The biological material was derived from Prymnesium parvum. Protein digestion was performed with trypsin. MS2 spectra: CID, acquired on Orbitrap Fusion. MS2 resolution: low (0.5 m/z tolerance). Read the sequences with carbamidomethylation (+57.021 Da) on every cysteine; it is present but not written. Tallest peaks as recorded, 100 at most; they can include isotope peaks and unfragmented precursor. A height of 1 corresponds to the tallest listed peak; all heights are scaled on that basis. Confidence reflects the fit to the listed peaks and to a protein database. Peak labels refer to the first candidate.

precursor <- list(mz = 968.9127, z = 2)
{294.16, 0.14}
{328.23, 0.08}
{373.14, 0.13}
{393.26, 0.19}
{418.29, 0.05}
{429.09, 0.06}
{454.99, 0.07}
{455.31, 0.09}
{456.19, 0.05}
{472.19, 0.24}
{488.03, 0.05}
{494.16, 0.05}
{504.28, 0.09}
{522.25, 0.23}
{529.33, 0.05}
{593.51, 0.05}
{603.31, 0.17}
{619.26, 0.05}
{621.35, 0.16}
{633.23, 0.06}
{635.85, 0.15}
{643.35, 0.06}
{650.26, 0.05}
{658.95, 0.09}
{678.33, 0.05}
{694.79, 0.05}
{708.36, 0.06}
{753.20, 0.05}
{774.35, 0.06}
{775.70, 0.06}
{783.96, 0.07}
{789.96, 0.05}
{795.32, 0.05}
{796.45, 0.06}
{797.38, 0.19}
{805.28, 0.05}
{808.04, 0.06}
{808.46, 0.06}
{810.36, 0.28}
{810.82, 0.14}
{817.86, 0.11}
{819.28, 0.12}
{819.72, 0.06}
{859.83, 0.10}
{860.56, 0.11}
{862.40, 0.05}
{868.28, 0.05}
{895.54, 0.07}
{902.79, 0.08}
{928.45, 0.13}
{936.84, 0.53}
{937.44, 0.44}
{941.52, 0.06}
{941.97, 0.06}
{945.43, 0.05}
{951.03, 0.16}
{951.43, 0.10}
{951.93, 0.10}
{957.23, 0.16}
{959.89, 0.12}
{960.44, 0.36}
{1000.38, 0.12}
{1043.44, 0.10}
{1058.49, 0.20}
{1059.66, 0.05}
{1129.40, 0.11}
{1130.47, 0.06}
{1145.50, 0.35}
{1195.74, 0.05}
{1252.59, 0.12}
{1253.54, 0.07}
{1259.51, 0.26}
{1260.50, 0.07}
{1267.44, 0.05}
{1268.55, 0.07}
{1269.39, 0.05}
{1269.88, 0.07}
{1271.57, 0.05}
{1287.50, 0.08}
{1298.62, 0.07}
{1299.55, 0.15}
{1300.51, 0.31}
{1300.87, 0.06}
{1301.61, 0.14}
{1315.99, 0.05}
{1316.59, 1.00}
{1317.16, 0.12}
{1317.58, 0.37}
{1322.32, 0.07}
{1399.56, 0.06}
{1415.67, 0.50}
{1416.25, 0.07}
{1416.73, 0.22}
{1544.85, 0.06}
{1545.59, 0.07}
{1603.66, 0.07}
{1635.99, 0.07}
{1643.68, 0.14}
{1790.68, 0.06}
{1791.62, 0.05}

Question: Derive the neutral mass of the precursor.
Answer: 1935.811 Da, which is the difference m/z − 1.00728 multiplied by 2.

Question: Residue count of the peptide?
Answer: 17 residues long.

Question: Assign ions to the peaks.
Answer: 294.16 = y2 | 393.26 = y3 | 797.38 = y6 | 1058.49 = y8 | 1145.50 = y9 | 1259.51 = y10 | 1316.59 = y11 | 658.95 = y11++ | 1415.67 = y12 | 708.36 = y12++ | 810.36 = y14++ | 859.83 = y15++ | 621.35 = b6 | 678.33 = b7 | 1287.50 = b12 | 1643.68 = b15 | 1790.68 = b16 | 633.23 = y5-NH3 | 1298.62 = y11-H2O | 1299.55 = y11-NH3 | 1545.59 = y13-NH3 | 603.31 = b6-H2O | 774.35 = b8-H2O | 862.40 = b9-NH3 | 504.28 = b5-H2O or y4-H2O | 522.25 = y4 or b5 | 959.89 = p-H2O++ | 1059.66 = y8 isotope | 1260.50 = y10 isotope | 1791.62 = b16 isotope

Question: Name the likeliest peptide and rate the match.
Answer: MSVGFVGNSTCM[Oxidation]QEVM[Oxidation]K
Reliability: high

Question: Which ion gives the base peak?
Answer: Assignment for m/z 1316.59: y11, i.e. the last 11 residues (GNSTCMQEVMK), charge 1+.

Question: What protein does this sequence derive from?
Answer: Tubulin beta chain (AB1Y20_017921, A0AB34JNV9), residues 363 to 379.

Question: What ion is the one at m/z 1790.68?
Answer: The ion observed at m/z 1790.68 is b16. It represents the first 16 residues (MSVGFVGNSTCMQEVM), charge 1+.